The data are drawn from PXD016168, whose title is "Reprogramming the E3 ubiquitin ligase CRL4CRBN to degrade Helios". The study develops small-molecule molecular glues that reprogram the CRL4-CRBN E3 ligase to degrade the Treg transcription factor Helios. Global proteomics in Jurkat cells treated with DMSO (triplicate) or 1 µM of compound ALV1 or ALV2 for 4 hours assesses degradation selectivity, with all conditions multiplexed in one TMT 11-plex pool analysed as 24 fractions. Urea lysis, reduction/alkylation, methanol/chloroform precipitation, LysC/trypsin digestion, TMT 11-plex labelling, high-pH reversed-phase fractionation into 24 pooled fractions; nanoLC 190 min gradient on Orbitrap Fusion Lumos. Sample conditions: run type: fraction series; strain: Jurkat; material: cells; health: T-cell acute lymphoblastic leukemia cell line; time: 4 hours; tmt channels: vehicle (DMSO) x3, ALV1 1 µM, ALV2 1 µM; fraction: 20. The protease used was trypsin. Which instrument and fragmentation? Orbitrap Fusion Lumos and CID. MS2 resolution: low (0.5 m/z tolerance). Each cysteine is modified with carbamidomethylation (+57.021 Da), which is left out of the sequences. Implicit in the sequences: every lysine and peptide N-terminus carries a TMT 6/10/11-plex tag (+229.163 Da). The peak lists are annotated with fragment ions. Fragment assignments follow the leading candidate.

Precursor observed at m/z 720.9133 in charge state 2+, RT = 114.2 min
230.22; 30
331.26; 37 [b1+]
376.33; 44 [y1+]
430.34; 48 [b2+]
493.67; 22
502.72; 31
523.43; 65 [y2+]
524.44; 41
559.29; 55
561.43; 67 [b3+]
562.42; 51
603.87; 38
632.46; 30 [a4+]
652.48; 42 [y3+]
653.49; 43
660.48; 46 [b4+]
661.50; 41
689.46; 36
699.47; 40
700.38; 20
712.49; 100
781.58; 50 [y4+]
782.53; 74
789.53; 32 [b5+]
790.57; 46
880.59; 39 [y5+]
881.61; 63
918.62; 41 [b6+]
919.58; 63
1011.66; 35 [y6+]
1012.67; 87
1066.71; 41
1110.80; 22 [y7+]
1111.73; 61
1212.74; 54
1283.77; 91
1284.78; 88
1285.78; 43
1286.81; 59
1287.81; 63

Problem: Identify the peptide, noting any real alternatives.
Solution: TVMVEEFK - 99%